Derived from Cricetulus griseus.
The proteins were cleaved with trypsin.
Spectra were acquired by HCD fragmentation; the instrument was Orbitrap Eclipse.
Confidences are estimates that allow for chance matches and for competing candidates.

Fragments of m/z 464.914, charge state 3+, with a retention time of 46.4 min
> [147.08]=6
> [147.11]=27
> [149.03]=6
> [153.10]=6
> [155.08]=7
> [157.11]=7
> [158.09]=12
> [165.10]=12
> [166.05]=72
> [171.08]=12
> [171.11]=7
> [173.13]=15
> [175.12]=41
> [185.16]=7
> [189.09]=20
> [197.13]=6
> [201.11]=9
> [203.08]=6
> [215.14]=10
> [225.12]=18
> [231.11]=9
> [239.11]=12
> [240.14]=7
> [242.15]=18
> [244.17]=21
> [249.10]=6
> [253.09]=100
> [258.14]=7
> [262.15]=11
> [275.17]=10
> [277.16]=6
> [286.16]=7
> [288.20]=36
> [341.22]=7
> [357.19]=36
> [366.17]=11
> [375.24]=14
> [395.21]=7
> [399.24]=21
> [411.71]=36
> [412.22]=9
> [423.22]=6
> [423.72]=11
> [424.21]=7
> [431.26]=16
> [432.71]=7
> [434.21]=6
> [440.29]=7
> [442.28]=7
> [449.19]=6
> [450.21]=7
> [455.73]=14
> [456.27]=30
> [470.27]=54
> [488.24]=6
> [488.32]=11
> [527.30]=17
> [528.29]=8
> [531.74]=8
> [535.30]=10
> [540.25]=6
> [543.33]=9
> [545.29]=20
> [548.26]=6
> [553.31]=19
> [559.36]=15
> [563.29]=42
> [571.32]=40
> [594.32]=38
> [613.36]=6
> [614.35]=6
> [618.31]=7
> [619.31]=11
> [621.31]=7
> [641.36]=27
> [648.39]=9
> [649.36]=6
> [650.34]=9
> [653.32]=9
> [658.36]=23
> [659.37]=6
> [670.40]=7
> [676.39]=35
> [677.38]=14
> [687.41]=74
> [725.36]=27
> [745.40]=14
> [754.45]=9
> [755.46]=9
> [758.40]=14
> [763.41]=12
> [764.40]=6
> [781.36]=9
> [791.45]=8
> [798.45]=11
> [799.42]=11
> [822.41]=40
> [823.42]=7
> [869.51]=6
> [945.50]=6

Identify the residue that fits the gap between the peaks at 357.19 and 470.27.
Peak-to-peak difference 113.08; matches leucine or isoleucine (L/I), residue mass 113.08.

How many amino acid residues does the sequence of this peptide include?
12 residues in total.

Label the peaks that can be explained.
147.11 y1 +K, 275.17 y2 +Q, 431.26 y4 +GV, 594.32 y5 +Y, 725.36 y6 +M, 822.41 y7 +P, 411.71 y7++, 357.19 b3 +RAE, 470.27 b4 +I, 571.32 b5 +T, 286.16 b5++, 799.42 b7 +PM, 258.14 y2-NH3, 553.31 b5-H2O, 277.16 b5-H2O++, 442.28 a4

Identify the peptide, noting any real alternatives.
RAEITPMYGVQK (99%)

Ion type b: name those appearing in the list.
b3, b4, b5 and b7.